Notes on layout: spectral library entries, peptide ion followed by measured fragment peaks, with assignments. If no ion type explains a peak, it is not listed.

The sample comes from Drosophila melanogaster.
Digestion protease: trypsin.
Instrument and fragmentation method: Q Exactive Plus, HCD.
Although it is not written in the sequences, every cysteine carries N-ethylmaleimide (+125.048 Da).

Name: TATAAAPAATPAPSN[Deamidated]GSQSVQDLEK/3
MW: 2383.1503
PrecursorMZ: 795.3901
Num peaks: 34
169.097 14 int. AP
173.092 16 b2+
240.134 14 int. AAP
244.130 9 int. ATA
297.156 8 int. QSV-H2O
300.119 9 int. PSN[Deamidated]
315.166 7 int. QSV
327.166 14 b4-H2O+
341.182 20 int. PAAT
398.204 18 b5-H2O+
416.214 11 b5+
469.241 27 b6-H2O+
487.251 18 b6+
504.267 9 y4+
509.272 16 int. PAATPA
632.327 9 y5+
637.332 9 b8-H2O+
655.342 9 b8+
686.323 13 y13-H2O++
695.328 100 y13++
726.377 8 b9+
731.400 7 y6+
779.373 33 y15++
809.418 11 b10-H2O+
818.424 19 y7+
827.428 12 b10+
829.896 14 y16++
940.453 10 y19-H2O++
949.460 27 y19++
1090.536 22 y10+
1205.566 12 y11+
1292.598 13 y12+
1389.650 49 y13+
1557.740 28 y15+
How sure: 0.98

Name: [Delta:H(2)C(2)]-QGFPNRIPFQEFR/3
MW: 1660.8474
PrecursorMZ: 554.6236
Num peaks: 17
120.081 26 imm. F
175.119 10 y1+
195.077 14 b2-NH3+
212.103 19 b2+
322.187 15 y2+
331.176 6 a3+
368.204 9 int. PNR
435.236 12 y10+++
579.289 9 y4+
603.823 9 y9++
643.838 6 y10-NH3++
652.349 100 y10++
709.341 5 b6-NH3+
725.885 12 y11++
754.395 6 y12++
754.893 6 y12++ isotope
823.410 19 y6+
How sure: 0.90